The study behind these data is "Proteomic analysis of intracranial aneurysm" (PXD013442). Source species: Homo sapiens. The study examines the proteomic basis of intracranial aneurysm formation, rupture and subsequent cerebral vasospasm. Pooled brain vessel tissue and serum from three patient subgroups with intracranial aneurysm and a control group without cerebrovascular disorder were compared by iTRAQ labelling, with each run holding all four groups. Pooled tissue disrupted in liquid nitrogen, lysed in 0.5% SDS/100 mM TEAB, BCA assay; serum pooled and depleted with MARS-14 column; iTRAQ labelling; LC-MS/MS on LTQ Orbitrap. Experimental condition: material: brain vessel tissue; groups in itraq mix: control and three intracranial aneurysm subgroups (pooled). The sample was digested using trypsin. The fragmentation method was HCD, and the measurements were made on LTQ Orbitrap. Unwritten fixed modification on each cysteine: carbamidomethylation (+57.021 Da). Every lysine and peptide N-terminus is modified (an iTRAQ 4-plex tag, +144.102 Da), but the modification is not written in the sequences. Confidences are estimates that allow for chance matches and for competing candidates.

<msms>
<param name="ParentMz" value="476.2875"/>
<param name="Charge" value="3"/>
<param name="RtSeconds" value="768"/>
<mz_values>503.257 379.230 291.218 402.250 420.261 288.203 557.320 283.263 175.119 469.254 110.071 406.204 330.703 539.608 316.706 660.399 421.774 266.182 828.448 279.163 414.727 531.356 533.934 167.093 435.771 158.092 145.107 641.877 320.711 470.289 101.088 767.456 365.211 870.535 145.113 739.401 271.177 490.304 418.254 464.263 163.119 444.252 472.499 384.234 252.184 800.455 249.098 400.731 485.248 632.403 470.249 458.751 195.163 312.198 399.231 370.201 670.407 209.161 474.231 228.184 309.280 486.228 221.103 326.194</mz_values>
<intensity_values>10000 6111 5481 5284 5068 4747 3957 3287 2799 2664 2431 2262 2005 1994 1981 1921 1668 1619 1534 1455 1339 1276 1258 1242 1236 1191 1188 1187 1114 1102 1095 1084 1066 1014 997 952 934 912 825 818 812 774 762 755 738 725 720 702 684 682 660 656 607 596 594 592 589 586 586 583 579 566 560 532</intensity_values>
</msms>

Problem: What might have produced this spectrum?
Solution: KNEPLHEK (0.90)

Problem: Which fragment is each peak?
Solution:
y1 291.218
y2 420.261
y3 557.320
y3(2+) 279.163
y4 670.407
y5 767.456
y5(2+) 384.234
b1(2+) 209.161
b2 531.356
b2(2+) 266.182
b3 660.399
b3(2+) 330.703
b4(2+) 379.230
b5 870.535
b5(2+) 435.771
y2-18 402.250
a3 632.403
precursor-18(3+) 470.289
imm. H 110.071

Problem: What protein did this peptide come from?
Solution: Leiomodin-1 (LMOD1, P29536), residues 273 to 280.

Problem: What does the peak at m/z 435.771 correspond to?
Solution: The peak at m/z 435.771 is the ion b5(2+), which here means the first 5 residues (KNEPL), charge 2+.

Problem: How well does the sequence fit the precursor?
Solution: Computed m/z 476.2841, giving +7.1 ppm error.